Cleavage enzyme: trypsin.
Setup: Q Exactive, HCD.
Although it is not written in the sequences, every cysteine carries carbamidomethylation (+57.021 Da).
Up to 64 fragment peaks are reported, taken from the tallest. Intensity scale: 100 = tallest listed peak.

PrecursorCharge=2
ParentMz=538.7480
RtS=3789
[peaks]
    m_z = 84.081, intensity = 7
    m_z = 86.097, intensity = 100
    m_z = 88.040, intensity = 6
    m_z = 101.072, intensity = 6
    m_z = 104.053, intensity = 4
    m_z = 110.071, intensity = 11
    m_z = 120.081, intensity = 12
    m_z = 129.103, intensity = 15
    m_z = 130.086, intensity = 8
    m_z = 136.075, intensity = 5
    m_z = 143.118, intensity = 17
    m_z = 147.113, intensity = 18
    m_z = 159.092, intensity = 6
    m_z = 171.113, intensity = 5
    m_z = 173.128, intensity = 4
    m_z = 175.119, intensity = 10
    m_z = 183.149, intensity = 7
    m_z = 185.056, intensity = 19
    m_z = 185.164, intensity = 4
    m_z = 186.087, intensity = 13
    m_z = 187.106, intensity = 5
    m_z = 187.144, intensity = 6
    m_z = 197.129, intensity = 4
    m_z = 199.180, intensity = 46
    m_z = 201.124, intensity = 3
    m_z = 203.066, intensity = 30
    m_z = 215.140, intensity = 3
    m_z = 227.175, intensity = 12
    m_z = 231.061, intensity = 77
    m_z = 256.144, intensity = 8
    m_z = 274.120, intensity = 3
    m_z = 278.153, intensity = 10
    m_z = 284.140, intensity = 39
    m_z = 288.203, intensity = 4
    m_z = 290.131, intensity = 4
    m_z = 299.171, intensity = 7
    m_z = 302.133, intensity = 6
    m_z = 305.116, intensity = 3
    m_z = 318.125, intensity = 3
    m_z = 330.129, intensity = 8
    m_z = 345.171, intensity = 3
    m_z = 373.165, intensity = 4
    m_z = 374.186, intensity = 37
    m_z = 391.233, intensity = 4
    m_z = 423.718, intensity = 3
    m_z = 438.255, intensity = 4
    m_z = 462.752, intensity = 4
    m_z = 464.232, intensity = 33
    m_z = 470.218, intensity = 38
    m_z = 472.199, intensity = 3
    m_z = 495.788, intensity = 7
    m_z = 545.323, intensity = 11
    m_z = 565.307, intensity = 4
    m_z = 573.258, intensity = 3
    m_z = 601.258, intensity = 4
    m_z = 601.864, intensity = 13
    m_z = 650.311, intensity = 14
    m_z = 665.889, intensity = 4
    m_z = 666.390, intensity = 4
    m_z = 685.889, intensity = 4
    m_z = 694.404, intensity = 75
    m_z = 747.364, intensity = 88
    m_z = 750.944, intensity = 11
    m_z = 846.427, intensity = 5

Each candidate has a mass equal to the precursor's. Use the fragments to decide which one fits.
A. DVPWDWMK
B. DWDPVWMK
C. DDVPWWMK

Option C, DDVPWWMK.

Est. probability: 99%
Ion assignments:
m/z 84.081: K-NH3 immonium
m/z 88.040: a1
m/z 104.053: M immonium
m/z 129.103: y1-H2O
m/z 130.086: y1-NH3
m/z 147.113: y1
m/z 159.092: W immonium
m/z 203.066: a2
m/z 231.061: b2
m/z 278.153: y2
m/z 302.133: a3
m/z 330.129: b3
m/z 374.186: y5 2+
m/z 423.718: y6 2+
m/z 464.232: y3
m/z 470.218: int. PWW
m/z 601.258: int. PWWM
m/z 650.311: y4
m/z 747.364: y5
m/z 846.427: y6